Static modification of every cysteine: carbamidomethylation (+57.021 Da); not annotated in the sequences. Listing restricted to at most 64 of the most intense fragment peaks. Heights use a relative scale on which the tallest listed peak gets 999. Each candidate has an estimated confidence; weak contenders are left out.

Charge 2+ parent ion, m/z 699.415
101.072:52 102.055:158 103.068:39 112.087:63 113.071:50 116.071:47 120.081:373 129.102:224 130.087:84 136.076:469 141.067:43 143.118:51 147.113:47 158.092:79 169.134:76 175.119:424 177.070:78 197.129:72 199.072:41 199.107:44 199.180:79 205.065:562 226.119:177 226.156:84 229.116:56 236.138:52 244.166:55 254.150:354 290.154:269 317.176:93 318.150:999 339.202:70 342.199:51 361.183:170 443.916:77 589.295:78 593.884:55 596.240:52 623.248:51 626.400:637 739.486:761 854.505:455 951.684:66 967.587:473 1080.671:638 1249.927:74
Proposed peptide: M[Oxidation]GLLLDLPVAALR
Estimated confidence: 99%
Also possible: none
Modifications: oxidation on M1
Chemical formula: C63H112N16O17S
Intensity explained: 67%
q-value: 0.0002
Order not shown by the fragments: M1-G2, P8-L12
Peak identities:
101.072 52 n/a
102.055 158 n/a
103.068 39 n/a
112.087 63 immonium R-NH3
113.071 50 n/a
116.071 47 n/a
120.081 373 n/a
129.102 224 n/a
130.087 84 n/a
136.076 469 n/a
141.067 43 b2-CH4SO
143.118 51 n/a
147.113 47 n/a
158.092 79 y1-NH3
169.134 76 int PV-CO
175.119 424 y1
177.070 78 a2
197.129 72 int PV
199.072 41 n/a
199.107 44 n/a
199.180 79 n/a
205.065 562 b2
226.119 177 n/a
226.156 84 n/a
229.116 56 n/a
236.138 52 n/a
244.166 55 n/a
254.150 354 b3-CH4SO
290.154 269 a3
317.176 93 n/a
318.150 999 b3
339.202 70 int PVAA
342.199 51 n/a
361.183 170 n/a
443.916 77 n/a
589.295 78 n/a
593.884 55 n/a
596.240 52 n/a
623.248 51 n/a
626.400 637 y6
739.486 761 y7
854.505 455 y8
951.684 66 n/a
967.587 473 y9
1080.671 638 y10
1249.927 74 n/a

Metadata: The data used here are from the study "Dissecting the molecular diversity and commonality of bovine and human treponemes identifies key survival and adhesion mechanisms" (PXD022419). The digestion used trypsin. The peptides were measured on Q Exactive.